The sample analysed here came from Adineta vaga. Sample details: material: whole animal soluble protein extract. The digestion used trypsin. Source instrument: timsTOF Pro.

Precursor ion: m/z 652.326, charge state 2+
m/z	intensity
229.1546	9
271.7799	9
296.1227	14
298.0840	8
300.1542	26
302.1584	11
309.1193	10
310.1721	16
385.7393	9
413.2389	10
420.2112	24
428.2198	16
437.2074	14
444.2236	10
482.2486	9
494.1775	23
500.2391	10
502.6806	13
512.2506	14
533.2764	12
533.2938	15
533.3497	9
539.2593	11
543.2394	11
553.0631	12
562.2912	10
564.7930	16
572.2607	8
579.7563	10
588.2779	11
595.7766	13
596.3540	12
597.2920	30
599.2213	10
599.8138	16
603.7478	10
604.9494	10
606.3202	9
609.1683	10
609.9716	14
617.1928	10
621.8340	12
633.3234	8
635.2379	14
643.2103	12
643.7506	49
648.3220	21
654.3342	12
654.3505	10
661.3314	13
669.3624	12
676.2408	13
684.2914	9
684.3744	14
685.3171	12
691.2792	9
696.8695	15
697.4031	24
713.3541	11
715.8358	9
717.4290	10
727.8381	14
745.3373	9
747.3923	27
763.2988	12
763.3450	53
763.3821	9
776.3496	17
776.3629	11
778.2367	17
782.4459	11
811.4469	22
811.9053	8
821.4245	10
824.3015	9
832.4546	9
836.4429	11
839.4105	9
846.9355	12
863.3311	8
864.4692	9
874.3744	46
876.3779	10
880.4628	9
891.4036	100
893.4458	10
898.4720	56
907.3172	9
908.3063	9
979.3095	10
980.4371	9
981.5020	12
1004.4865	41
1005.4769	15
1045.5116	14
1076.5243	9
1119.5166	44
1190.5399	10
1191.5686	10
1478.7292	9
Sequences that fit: {"LADIQDDIGSEK": "high"}
Modified residues: none; Formula: C54H90N14O23; Calculated mass: 1302.6303 Da; Cleavages seen: 8 of 11
What each peak is: y4 (420.2112), y5 (533.2938), y6 (648.3220), y7 (763.3450), y8 (891.4036), y9 (1004.4865), y10 (1119.5166), y11 (1190.5399), y11^2 (595.7766), b3 (300.1542), b4 (413.2389), y7-H2O (745.3373), y8-NH3 (874.3744)